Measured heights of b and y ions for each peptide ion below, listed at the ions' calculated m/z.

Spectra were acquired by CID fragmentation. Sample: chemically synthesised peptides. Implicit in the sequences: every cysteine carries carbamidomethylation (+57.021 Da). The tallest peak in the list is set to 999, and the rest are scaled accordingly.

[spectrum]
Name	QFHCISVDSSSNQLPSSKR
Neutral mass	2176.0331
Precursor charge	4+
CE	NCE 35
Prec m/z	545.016
159.7642:1 y4+++
175.1190:12 y1
192.1151:1 y5+++
207.1002:6 b3++
239.1426:7 y4++
272.4960:10 y7+++
276.1343:17 b2
287.6690:39 y5++
303.2139:18 y2
310.5103:4 y8+++
339.5210:9 y9+++
343.6576:30 b5++
344.2110:21 y6++
368.5316:10 y10+++
387.1736:47 b6++
390.2459:12 y3
397.5423:21 y11+++
408.2403:11 y7++
435.8846:22 y12+++
436.7078:77 b7++
465.2618:56 y8++
468.9074:65 y13+++
477.2780:26 y4
494.2213:113 b8++
497.9181:59 y14+++
508.7778:121 y9++
537.7373:54 b9++
552.2938:93 y10++
573.2238:36 b4
574.3307:180 y5
581.2533:13 b10++
588.9564:42 y16+++
595.8098:388 y11++
624.7693:21 b11++
634.6426:25 y17+++
653.3233:999 y12++
668.3145:32 b18+++
681.7908:20 b12++
686.3079:52 b5
687.4148:87 y6
702.8575:300 y13++
745.8201:24 b13++
746.3735:377 y14++
773.3399:41 b6
802.9156:11 y15++
815.4734:10 y7
872.4083:17 b7
894.4045:2 b16++
929.5163:5 y8
937.9205:2 b17++
951.4603:1 y17++
987.4353:5 b8
1001.9680:2 b18++
1016.5483:1 y9
1074.4673:1 b9
1103.5803:1 y10
1190.6124:1 y11

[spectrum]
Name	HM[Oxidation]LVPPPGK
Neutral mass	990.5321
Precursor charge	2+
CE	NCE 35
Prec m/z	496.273
147.1128:37 y1
204.1343:261 y2
248.1499:11 y5++
249.1307:22 b4++
285.1016:490 b2
297.6570:203 b5++
297.6841:203 y6++
301.1870:527 y3
346.1834:77 b6++
354.2262:28 y7++
398.1856:999 b3
398.2398:999 y4
423.2206:69 b8++
427.7439:259 y8++
495.2926:2 y5
497.2541:10 b4
594.3068:463 b5
594.3610:463 y6
691.3596:169 b6
707.4450:722 y7
788.4124:22 b7
845.4338:102 b8
854.4804:497 y8

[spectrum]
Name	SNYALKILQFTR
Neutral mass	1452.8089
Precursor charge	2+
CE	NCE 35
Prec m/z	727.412
202.0822:1 b2
276.1666:37 y2
339.1845:3 b6++
365.1456:231 b3
389.2345:5 y6++
395.7265:1 b7++
423.2350:129 y3
436.1827:194 b4
452.2686:2 b8++
453.2820:37 y7++
516.2979:12 b9++
545.3426:50 y9++
549.2667:185 b5
551.2936:316 y4
589.8320:21 b10++
626.8743:145 y10++
640.3559:7 b11++
664.3777:791 y5
677.3617:37 b6
683.8957:31 y11++
777.4617:999 y6
790.4457:277 b7
903.5298:106 b8
905.5567:839 y7
1018.6407:408 y8
1031.5884:48 b9
1089.6779:212 y9
1178.6569:28 b10
1252.7412:39 y10
1279.7045:25 b11
1366.7842:1 y11

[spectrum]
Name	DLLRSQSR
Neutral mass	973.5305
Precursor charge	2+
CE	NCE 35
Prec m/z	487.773
175.1190:44 y1
229.1183:32 b2
239.1244:1 y4++
262.1510:19 y2
293.1714:1 b5++
317.1750:14 y5++
342.2024:14 b3
357.2007:12 b6++
373.7170:43 y6++
390.2096:16 y3
430.2591:999 y7++
477.2416:99 y4
498.3035:24 b4
585.3355:12 b5
633.3427:13 y5
713.3940:29 b6
746.4268:3 y6
800.4261:31 b7
859.5108:1 y7

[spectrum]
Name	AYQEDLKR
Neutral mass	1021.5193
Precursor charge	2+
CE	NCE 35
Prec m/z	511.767
175.1190:136 y1
235.1077:210 b2
266.1661:12 y4++
303.2139:116 y2
330.6874:4 y5++
363.1663:103 b3
394.7167:558 y6++
416.2980:341 y3
476.2484:721 y7++
492.2089:63 b4
531.3250:423 y4
607.2358:86 b5
660.3675:999 y5
720.3199:77 b6
788.4261:982 y6
848.4149:14 b7
951.4894:11 y7

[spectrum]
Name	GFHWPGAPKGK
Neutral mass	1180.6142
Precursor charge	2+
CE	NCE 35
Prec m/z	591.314
204.1343:36 y2
205.0972:88 b2
279.1739:7 y6++
313.1477:13 b5++
332.2292:9 y3
342.1561:339 b3
377.1770:5 b7++
420.7400:12 y8++
425.7034:19 b8++
429.2820:125 y4
489.2694:281 y9++
489.7509:281 b9++
500.3191:221 y5
518.2616:45 b10++
528.2354:500 b4
557.3406:56 y6
562.8036:122 y10++
625.2881:33 b5
654.3933:999 y7
682.3096:17 b6
753.3467:125 b7
840.4727:361 y8
850.3995:6 b8
977.5316:56 y9
978.4944:72 b9
1035.5159:34 b10
1124.6000:1 y10

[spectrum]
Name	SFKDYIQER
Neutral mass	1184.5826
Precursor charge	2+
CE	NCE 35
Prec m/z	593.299
175.1190:19 y1
235.1077:23 b2
273.1557:1 y4++
304.1616:35 y2
354.6874:2 y5++
363.2027:32 b3
377.6921:1 b6++
412.2009:1 y6++
432.2201:183 y3
476.2484:999 y7++
478.2296:217 b4
506.2427:1 b8++
545.3042:222 y4
549.7825:127 y8++
641.2930:78 b5
708.3675:479 y5
754.3770:73 b6
823.3945:950 y6
882.4356:16 b7
951.4894:197 y7
1011.4782:28 b8
1098.5579:1 y8

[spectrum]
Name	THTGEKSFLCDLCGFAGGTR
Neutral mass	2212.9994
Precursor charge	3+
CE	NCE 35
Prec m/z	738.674
231.1270:3 y5++
239.1139:101 b2
276.1666:16 y2
333.1719:25 y7++
333.1881:25 y3
340.1616:37 b3
371.1799:10 b7++
390.2096:184 y4
397.1830:17 b4
413.1872:59 y8++
461.2467:191 y5
469.7293:41 y9++
501.2562:33 b9++
526.2256:56 b5
527.2427:29 y10++
581.2715:91 b10++
607.2581:108 y11++
608.3151:131 y6
638.7850:247 b11++
654.3206:51 b6
665.3365:496 y7
695.3270:251 b12++
741.3526:2 b7
775.3423:225 b13++
780.8503:18 y14++
803.8531:75 b14++
825.3672:532 y8
844.8978:66 y15++
877.3873:177 b15++
888.4210:29 b8
909.4191:29 y16++
912.9058:77 b16++
937.9298:296 y17++
938.4512:471 y9
941.4166:56 b17++
969.9273:34 b18++
988.4537:999 y18++
1001.5051:57 b9
1020.4511:43 b19++
1053.4781:110 y10
1161.5358:26 b10
1213.5089:78 y11
1276.5626:20 b11
1326.5929:9 y12
1389.6467:17 b12
1473.6614:7 y13
1560.6934:6 y14
1606.6989:1 b14

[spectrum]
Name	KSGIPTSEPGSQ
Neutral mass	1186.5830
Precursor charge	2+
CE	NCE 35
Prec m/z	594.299
216.1343:40 b2
234.1084:37 y2
273.1557:7 b3
291.1299:13 y3
336.1898:1 b7++
386.2398:699 b4
388.1827:860 y4
449.2375:4 b9++
477.7482:2 b10++
483.2926:16 b5
517.2253:44 y5
521.2642:25 b11++
584.3402:62 b6
604.2573:10 y6
671.3723:67 b7
705.3050:15 y7
800.4149:939 b8
802.3577:999 y8
897.4677:16 b9
915.4418:4 y9
954.4891:52 b10
972.4633:9 y10
1041.5211:231 b11
1059.4952:3 y11

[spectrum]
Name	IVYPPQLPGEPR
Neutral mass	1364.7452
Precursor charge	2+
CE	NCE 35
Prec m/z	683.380
213.1598:19 b2
272.1717:55 y2
376.2231:34 b3
398.7192:2 y7++
401.2143:1 y3
447.2456:19 y8++
458.2358:2 y4
473.2758:6 b4
495.7720:999 y9++
555.2885:83 y5
570.3286:4 b5
577.3036:632 y10++
626.8379:5 y11++
668.3726:15 y6
698.3872:8 b6
796.4312:4 y7
811.4713:72 b7
893.4839:46 y8
908.5240:2 b8
965.5455:1 b9
990.5367:191 y9
1094.5880:36 b10
1153.6000:54 y10
1191.6409:3 b11
1252.6685:1 y11